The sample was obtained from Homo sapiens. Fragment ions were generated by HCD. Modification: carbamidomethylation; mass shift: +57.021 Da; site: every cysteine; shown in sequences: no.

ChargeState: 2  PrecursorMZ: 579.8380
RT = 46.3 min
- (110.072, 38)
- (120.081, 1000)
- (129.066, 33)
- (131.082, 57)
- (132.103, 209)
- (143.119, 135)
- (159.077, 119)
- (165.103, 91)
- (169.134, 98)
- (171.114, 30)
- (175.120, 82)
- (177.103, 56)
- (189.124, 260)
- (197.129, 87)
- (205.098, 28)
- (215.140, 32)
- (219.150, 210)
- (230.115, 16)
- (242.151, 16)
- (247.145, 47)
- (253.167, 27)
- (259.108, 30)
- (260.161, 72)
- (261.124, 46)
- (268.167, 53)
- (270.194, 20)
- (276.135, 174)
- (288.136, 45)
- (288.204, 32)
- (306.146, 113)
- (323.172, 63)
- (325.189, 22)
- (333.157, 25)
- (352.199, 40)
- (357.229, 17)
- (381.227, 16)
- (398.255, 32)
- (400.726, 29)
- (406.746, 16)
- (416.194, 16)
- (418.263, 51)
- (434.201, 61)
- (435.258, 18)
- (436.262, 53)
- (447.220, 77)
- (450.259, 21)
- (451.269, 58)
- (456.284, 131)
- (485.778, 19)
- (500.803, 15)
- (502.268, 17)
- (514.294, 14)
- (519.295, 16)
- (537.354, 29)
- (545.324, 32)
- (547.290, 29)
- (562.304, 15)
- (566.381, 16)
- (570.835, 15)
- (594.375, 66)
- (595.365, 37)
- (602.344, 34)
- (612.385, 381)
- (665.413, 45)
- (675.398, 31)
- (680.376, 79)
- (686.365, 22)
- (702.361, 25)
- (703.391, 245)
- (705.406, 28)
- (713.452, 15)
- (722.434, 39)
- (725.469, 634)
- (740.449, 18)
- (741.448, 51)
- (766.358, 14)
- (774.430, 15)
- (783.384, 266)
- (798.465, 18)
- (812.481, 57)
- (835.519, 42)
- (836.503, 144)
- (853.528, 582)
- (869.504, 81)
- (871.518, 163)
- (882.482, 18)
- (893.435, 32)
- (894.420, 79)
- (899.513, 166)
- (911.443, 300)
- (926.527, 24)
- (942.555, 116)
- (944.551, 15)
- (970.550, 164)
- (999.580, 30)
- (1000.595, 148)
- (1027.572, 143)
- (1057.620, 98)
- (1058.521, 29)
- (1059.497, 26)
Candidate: TGFQLRPVAGL (confidence 99%)
Theoretical neutral mass: 1157.6557 Da
Error: +5.0 ppm
Explained intensity: 69%
Backbone bonds with an ion: 10 of 10
Protein: Tyrosine 3-monooxygenase (TH, P07101)
Taxon: Homo sapiens
Measured neutral mass: 1157.661 Da
Order not shown by the fragments: none
Interpreted peaks:
120.081 → imm F
129.066 → internal-AG
131.082 → a2
132.103 → y1
159.077 → b2
169.134 → internal-PV-CO
171.114 → y2-H2O
177.103 → internal-GF-CO
189.124 → y2
197.129 → internal-PV
205.098 → internal-GF
242.151 → y3-H2O
260.161 → y3
268.167 → internal-PVA
270.194 → internal-LR
276.135 → internal-FQ
288.136 → b3-H2O
306.146 → b3
325.189 → internal-PVAG
333.157 → internal-GFQ
352.199 → b6++
398.255 → internal-QLR
400.726 → b7++
416.194 → b4-H2O
434.201 → b4
450.259 → b8++
456.284 → y5
485.778 → b9++
500.803 → y9++
514.294 → b10++
519.295 → a5
545.324 → internal-FQLR
547.290 → b5
570.835 → prec-H2O++
612.385 → y6
675.398 → a6
686.365 → b6-NH3
703.391 → b6
725.469 → y7
836.503 → y8-NH3
853.528 → y8
871.518 → a8
882.482 → b8-NH3
899.513 → b8
942.555 → a9
970.550 → b9
999.580 → a10
1000.595 → y9
1027.572 → b10
1057.620 → y10